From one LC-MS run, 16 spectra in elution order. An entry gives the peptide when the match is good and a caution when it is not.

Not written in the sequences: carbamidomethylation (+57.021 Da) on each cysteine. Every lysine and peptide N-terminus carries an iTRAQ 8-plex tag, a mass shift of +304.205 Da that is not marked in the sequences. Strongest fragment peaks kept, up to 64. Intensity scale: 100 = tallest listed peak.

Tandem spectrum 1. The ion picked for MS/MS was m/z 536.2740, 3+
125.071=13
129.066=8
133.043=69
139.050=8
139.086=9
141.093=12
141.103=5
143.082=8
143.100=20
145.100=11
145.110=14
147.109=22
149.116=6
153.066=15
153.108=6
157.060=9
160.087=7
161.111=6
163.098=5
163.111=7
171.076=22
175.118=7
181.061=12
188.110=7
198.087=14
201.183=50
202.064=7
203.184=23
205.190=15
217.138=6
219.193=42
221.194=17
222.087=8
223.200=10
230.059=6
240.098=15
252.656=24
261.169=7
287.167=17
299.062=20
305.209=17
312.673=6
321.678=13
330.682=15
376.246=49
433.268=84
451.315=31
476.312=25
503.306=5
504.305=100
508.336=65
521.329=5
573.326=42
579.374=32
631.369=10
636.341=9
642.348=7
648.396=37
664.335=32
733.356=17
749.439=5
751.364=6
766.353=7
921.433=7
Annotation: none made
Candidate: none found
Observed mass: 1605.800 Da

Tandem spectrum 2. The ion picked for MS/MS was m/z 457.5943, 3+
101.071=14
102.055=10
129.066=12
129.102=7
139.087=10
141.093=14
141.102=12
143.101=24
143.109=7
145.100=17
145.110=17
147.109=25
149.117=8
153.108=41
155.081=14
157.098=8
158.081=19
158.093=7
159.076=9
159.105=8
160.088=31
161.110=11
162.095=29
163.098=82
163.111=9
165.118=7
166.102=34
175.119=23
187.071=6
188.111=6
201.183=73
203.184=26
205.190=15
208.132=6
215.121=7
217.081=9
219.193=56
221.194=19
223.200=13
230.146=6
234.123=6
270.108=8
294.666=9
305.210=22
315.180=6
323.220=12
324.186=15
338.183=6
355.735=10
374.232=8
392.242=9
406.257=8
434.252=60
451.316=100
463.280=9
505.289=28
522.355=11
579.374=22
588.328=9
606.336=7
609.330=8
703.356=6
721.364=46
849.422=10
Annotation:
- y1+, 451.316
- y2+, 522.355
- y3+, 579.374
- b1+, 434.252
- b2+, 505.289
- b3+, 606.336
- b4+, 721.364
- b6+, 849.422
- b3-H2O+, 588.328
- b4-H2O+, 703.356
- a1+, 406.257
- E immonium, 102.055
- whole tag, 305.210
Candidate: EATDAGAK
Probability: 0.98
Precursor mass error: -3.8 ppm
Observed mass: 1369.761 Da

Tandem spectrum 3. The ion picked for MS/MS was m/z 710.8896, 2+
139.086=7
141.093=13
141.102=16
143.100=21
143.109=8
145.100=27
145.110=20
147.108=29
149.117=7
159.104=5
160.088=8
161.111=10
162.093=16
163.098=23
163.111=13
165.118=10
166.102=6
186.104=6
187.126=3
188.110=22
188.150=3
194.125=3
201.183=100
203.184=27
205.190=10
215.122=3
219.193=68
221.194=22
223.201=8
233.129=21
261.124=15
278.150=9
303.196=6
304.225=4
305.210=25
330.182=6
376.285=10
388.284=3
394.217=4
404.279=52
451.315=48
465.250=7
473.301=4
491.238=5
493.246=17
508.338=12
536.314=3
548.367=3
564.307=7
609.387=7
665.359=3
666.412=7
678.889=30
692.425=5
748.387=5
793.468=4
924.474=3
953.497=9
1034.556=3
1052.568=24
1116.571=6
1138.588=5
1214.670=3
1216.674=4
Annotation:
- y1+, 451.315
- y2+, 508.338
- y3+, 609.387
- b1+, 404.279
- b2+, 564.307
- b3+, 665.359
- y4-CH4SO+, 692.425
- y5-CH4SO+, 793.468
- y6-CH4SO+, 953.497
- a1+, 376.285
- a2+, 536.314
- p-CH4SO++, 678.889
- whole tag, 305.210
Candidate: VCTM(ox)TGK
Probability: 0.75
Observed mass: 1419.765 Da

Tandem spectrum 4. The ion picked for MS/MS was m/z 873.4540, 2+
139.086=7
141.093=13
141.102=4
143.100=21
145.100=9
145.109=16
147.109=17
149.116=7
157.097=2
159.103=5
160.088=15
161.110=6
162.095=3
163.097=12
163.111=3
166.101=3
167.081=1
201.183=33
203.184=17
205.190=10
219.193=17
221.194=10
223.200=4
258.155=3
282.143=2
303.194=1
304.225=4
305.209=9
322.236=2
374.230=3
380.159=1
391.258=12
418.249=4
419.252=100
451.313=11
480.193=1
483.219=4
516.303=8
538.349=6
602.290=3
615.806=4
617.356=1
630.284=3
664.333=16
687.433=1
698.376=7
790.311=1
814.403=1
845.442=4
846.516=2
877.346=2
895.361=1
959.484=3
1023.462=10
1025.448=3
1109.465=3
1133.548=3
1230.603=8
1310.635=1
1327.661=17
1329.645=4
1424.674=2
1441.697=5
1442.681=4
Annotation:
- y1+, 451.313
- y2+, 538.349
- y3+, 698.376
- y4+, 845.442
- y5+, 959.484
- y7+, 1133.548
- y8+, 1230.603
- y8++, 615.806
- y9+, 1327.661
- y9++, 664.333
- b1+, 419.252
- b2+, 516.303
- y9-NH3+, 1310.635
- a1+, 391.258
- int(PPS), 282.143
- int(PPSSN), 483.219
- int(PPSSNF), 630.284
- whole tag, 305.209
Candidate: NPPSSNFCSK
Probability: 0.98
Precursor mass error: -5.3 ppm
Observed mass: 1744.893 Da

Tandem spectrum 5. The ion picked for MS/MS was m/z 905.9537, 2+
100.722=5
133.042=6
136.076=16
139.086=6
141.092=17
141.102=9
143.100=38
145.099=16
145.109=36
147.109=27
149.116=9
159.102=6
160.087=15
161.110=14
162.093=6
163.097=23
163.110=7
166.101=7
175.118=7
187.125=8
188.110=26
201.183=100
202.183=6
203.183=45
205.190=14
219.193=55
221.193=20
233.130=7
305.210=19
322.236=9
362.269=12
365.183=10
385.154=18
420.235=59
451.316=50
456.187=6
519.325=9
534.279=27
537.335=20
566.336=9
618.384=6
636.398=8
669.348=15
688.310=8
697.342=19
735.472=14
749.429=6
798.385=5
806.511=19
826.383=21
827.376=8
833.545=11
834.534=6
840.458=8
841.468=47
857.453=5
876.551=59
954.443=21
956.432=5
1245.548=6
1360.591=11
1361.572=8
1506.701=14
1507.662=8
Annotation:
- y1+, 451.316
- y2+, 566.336
- y4+, 857.453
- b1+, 420.235
- b2+, 534.279
- b3+, 697.342
- b4+, 826.383
- b5+, 954.443
- b7+, 1245.548
- b8+, 1360.591
- a3+, 669.348
- a4+, 798.385
- Y immonium, 136.076
- whole tag, 305.210
Candidate: DNYEQYQDK
Probability: 0.90
Precursor mass error: -3.7 ppm
Observed mass: 1809.893 Da

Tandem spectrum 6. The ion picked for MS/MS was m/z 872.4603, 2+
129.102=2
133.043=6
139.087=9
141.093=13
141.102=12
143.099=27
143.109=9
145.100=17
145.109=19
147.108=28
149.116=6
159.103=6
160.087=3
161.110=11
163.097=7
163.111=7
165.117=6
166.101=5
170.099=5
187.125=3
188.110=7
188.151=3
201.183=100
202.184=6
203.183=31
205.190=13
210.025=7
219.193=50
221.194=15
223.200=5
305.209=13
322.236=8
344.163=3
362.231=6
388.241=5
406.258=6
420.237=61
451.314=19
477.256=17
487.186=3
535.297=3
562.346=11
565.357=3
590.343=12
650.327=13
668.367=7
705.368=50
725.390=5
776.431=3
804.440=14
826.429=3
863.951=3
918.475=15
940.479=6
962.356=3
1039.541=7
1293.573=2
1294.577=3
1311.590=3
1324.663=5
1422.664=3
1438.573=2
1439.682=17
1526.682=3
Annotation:
- y1+, 451.314
- y2+, 565.357
- y3+, 725.390
- y4+, 826.429
- y5+, 940.479
- y6+, 1039.541
- y9+, 1324.663
- b1+, 420.237
- b2+, 477.256
- b3+, 590.343
- b4+, 705.368
- b5+, 804.440
- b6+, 918.475
- b9+, 1293.573
- a3+, 562.346
- p-NH3++, 863.951
- C(cam) immonium, 133.043
- whole tag, 305.209
- b9+ iso1, 1294.577
Candidate: DGLDVNTCNK
Probability: 0.99
Precursor mass error: -1.3 ppm
Observed mass: 1742.906 Da

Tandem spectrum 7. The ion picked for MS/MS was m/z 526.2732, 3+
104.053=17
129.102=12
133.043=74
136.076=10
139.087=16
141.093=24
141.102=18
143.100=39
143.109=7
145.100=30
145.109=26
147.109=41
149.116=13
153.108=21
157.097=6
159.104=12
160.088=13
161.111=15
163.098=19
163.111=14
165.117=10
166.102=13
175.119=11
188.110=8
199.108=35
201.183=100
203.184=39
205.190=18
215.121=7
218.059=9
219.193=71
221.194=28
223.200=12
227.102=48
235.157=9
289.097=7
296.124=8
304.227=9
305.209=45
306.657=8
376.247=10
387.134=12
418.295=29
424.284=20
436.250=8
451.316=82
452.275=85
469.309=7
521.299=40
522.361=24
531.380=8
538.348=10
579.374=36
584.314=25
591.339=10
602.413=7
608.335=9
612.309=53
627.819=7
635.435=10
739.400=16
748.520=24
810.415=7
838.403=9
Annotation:
- y1+, 451.316
- y3+, 579.374
- y4+, 739.400
- b1+, 452.275
- b2+, 612.309
- b4+, 838.403
- a1+, 424.284
- a2+, 584.314
- int(CGA), 289.097
- int(CPE), 387.134
- C(cam) immonium, 133.043
- whole tag, 305.209
Candidate: FCPECGAK
Probability: 0.95
Precursor mass error: -1.3 ppm
Observed mass: 1575.798 Da

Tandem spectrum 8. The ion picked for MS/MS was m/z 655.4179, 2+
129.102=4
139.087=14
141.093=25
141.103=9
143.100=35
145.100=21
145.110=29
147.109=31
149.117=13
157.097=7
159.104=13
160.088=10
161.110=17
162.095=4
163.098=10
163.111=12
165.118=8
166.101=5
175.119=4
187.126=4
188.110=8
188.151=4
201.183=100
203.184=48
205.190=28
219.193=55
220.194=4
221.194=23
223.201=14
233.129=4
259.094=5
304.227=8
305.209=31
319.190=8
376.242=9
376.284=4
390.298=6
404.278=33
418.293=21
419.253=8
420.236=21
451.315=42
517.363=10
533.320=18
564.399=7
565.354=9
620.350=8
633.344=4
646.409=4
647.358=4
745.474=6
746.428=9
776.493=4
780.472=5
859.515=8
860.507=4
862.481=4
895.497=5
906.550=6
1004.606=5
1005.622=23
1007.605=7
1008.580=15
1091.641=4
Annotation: none made
Candidate: none found
Observed mass: 1308.821 Da

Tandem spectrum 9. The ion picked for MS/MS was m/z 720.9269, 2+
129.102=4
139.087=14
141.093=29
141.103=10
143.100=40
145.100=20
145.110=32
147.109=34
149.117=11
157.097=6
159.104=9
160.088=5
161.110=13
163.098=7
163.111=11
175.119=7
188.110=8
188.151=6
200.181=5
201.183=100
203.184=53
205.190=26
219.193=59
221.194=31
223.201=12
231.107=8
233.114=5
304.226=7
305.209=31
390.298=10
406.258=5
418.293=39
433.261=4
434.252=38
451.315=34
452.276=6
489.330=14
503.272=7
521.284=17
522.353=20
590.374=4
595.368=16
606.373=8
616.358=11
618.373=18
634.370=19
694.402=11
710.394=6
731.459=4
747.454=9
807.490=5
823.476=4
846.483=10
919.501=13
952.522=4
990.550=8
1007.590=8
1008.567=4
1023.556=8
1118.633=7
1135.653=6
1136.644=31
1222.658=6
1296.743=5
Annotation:
- y1+, 451.315
- y3+, 595.368
- y4+, 710.394
- y5+, 823.476
- y6+, 952.522
- y7+, 1023.556
- b1+, 418.293
- b2+, 489.330
- b3+, 618.373
- b4+, 731.459
- b5+, 846.483
- y7-H2O++, 503.272
- a1+, 390.298
- a3+, 590.374
- whole tag, 305.209
Candidate: IAEIDGSK
Probability: 0.90
Precursor mass error: -3.7 ppm
Observed mass: 1439.839 Da

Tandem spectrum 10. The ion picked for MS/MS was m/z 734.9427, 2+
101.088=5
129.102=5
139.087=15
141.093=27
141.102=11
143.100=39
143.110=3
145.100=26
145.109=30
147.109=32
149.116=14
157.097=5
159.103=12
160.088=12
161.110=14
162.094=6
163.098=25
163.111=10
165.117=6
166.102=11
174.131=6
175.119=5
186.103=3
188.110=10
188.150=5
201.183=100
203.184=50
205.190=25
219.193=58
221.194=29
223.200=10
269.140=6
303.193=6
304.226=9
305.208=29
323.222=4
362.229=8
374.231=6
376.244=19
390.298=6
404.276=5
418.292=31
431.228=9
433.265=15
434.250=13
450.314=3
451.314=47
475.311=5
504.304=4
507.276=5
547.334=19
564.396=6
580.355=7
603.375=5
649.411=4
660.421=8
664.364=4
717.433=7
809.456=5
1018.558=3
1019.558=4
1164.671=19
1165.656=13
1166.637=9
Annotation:
- y1+, 451.314
- y2+, 580.355
- y4+, 809.456
- b1+, 418.292
- b2+, 547.334
- b3+, 660.421
- b6+, 1018.558
- a1+, 390.298
- whole tag, 305.208
Candidate: LELTQEK
Probability: 0.30
Observed mass: 1467.871 Da

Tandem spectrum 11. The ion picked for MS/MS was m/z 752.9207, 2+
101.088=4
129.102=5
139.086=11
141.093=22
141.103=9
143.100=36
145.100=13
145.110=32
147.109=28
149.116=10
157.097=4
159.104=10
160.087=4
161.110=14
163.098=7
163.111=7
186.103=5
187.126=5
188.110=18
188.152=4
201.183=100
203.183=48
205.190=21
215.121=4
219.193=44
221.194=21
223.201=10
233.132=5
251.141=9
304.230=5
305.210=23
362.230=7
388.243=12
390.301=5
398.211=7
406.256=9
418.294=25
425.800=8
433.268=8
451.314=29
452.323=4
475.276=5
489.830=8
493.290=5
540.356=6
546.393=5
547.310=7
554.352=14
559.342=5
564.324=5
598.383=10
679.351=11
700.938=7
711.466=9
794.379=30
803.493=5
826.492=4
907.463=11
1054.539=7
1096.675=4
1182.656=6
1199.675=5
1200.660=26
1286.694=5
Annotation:
- y1+, 451.314
- y2+, 598.383
- y3+, 711.466
- y4+, 826.492
- b1+, 406.256
- b2+, 493.290
- b3+, 564.324
- b4+, 679.351
- b5+, 794.379
- b6+, 907.463
- b7+, 1054.539
- b2-H2O+, 475.276
- whole tag, 305.210
Candidate: TSADDLFK
Probability: 0.95
Precursor mass error: -8.4 ppm
Observed mass: 1503.827 Da

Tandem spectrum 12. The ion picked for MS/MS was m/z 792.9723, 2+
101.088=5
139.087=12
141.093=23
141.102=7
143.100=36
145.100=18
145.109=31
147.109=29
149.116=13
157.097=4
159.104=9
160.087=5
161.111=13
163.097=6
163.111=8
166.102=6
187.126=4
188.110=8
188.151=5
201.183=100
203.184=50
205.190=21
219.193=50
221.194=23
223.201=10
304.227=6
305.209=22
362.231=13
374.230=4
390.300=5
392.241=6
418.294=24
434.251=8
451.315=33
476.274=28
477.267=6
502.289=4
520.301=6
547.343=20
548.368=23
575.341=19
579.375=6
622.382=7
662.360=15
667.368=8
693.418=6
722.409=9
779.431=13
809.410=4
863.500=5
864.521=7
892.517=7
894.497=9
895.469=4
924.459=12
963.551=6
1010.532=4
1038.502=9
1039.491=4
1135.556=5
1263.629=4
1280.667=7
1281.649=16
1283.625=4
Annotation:
- y1+, 451.315
- y3+, 622.382
- y4+, 693.418
- b1+, 362.231
- b2+, 476.274
- b3+, 575.341
- b4+, 722.409
- b5+, 779.431
- b6+, 892.517
- b7+, 963.551
- a3+, 547.343
- a6+, 864.521
- whole tag, 305.209
Candidate: GNVFGLAGNK
Probability: 0.90
Precursor mass error: +3.5 ppm
Observed mass: 1583.930 Da

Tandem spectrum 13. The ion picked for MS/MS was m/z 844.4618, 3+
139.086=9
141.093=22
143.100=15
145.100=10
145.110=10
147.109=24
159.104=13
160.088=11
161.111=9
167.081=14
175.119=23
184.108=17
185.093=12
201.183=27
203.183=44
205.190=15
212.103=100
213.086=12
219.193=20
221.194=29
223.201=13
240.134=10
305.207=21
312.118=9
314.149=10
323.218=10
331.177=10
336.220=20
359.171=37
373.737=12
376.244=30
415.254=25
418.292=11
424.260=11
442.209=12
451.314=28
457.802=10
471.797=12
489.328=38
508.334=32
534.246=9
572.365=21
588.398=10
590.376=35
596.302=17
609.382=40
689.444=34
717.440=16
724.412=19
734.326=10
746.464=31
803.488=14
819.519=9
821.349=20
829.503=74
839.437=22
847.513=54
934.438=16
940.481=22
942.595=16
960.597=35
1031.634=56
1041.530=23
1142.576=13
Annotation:
- y1+, 451.314
- y2+, 508.334
- y3+, 609.382
- y4+, 724.412
- y5+, 839.437
- y6+, 940.481
- y7+, 1041.530
- y8+, 1142.576
- b1+, 376.244
- b2+, 489.328
- b3+, 590.376
- b4+, 689.444
- b5+, 746.464
- b6+, 847.513
- b7+, 960.597
- b8+, 1031.634
- b3-H2O+, 572.365
- b6-H2O+, 829.503
- b7-H2O+, 942.595
- a6+, 819.519
- int(PN-CO), 184.108
- int(PN), 212.103
- int(PNF), 359.171
- whole tag, 305.207
Candidate: ALTVGTIAPNFTTTDDTGK
Probability: 0.99
Precursor mass error: -4.1 ppm
Observed mass: 2530.364 Da

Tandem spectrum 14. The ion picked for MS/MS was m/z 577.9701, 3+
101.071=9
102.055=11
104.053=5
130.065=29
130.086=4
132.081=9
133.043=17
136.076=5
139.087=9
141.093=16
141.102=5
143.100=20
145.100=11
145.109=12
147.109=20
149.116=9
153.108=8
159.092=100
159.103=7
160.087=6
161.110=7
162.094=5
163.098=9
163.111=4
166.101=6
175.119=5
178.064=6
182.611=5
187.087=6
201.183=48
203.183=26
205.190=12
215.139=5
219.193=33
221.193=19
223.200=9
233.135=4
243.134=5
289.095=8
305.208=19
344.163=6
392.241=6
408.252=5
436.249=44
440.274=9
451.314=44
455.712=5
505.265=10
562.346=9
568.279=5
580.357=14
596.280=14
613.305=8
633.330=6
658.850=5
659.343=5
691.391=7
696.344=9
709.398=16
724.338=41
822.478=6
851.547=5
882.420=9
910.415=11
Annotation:
- y1+, 451.314
- y2+, 580.357
- y3+, 709.398
- y4+, 822.478
- b1+, 436.249
- b2+, 596.280
- b3+, 724.338
- b4+, 910.415
- y2-H2O+, 562.346
- y3-H2O+, 691.391
- a1+, 408.252
- a2+, 568.279
- a3+, 696.344
- a4+, 882.420
- Q immonium, 101.071
- E immonium, 102.055
- M immonium, 104.053
- C(cam) immonium, 133.043
- W immonium, 159.092
- whole tag, 305.208
Candidate: MCQWLEEK
Probability: 0.99
Precursor mass error: -3.5 ppm
Observed mass: 1730.888 Da

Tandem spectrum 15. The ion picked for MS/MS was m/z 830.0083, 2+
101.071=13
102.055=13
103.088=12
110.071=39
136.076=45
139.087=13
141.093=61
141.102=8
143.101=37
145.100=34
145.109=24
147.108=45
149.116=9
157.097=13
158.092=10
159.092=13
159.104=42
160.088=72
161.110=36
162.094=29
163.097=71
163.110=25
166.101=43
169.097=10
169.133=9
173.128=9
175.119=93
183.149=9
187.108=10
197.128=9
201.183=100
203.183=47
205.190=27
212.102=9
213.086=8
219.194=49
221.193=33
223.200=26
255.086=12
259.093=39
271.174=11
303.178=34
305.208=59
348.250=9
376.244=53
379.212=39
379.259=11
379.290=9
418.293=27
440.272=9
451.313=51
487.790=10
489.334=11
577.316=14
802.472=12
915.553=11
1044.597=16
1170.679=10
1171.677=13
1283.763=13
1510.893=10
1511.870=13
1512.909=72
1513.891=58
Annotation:
- y1+, 175.119
- y11+, 1170.679
- y12+, 1283.763
- b2+, 489.334
- b6+, 802.472
- b7+, 915.553
- b8+, 1044.597
- y1-NH3+, 158.092
- y2-NH3+, 271.174
- a1+, 348.250
- Q immonium, 101.071
- E immonium, 102.055
- y11+ iso1, 1171.677
Candidate: ALQGAGLEITLIR
Probability: 0.85
Precursor mass error: -0.8 ppm
Observed mass: 1658.002 Da

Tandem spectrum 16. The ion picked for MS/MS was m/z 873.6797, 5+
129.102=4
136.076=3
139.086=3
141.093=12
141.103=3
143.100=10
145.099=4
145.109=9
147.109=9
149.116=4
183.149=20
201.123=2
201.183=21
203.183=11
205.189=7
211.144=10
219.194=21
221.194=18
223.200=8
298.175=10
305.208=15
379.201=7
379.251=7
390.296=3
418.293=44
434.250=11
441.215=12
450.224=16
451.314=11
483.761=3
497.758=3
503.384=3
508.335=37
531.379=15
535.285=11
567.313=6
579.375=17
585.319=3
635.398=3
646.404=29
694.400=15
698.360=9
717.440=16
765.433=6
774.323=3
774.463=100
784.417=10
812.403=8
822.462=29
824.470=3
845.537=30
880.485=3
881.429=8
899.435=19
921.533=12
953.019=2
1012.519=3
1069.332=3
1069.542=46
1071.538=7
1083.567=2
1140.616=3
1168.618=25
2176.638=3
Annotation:
- y1+, 451.314
- y2+, 508.335
- y3+, 579.375
- y4+, 694.400
- y5+, 765.433
- y6+, 822.462
- y7+, 921.533
- b1+, 434.250
- b3+, 698.360
- b4+, 812.403
- b5+, 899.435
- b6+, 1012.519
- b7+, 1069.542
- b8+, 1168.618
- b5-H2O+, 881.429
- a8+, 1140.616
- int(PIS), 298.175
- int(PISSTV), 585.319
- Y immonium, 136.076
- whole tag, 305.208
Candidate: ETYNSLGVPISSTVQAIQAM(ox)KEVTASLVGADAGK
Probability: 0.90
Precursor mass error: -2.1 ppm
Observed mass: 4363.362 Da

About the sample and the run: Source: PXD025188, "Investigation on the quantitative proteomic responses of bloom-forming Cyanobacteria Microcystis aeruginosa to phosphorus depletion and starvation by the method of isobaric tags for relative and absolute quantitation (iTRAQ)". The analysed material came from Microcystis aeruginosa. Digestion was done with trypsin. How were the spectra acquired? On Q Exactive HF, using HCD.